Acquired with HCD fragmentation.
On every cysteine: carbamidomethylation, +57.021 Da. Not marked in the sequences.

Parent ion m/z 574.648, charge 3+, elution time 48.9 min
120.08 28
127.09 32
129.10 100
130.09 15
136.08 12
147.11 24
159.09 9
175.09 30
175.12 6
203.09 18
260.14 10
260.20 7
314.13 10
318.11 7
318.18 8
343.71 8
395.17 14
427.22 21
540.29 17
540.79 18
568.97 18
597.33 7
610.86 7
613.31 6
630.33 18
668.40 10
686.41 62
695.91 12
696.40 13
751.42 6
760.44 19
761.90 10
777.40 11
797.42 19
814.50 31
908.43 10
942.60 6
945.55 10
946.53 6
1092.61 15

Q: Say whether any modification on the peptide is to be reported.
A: The answer is no.

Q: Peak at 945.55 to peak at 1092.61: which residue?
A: Spacing 147.06 -> phenylalanine (F), residue mass 147.07.

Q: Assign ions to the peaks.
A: y1 at 147.11, y2 at 260.20, y6 at 686.41, y6++ at 343.71, y7 at 814.50, y8 at 945.55, y9 at 1092.61, y13++ at 761.90, y14++ at 797.42, b6 at 630.33, b7 at 777.40, b8 at 908.43, y1-H2O at 129.10, y1-NH3 at 130.09, y6-H2O at 668.40, b6-NH3 at 613.31, precursor-NH3+++ at 568.97, AM-CO internal at 175.09, AM internal at 203.09, MK internal at 260.14, PSE internal at 314.13, MEG internal at 318.11, GIF internal at 318.18, PSEL internal at 427.22, imm F at 120.08

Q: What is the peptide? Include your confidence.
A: {"KAMEGIFMKPSELLK": "99%"}

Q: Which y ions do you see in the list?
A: y1, y2, y6, y7, y8, y9, y13 and y14.

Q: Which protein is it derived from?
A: Stromal cell-derived factor 2 (SDF2, Q99470), residues 189 to 203.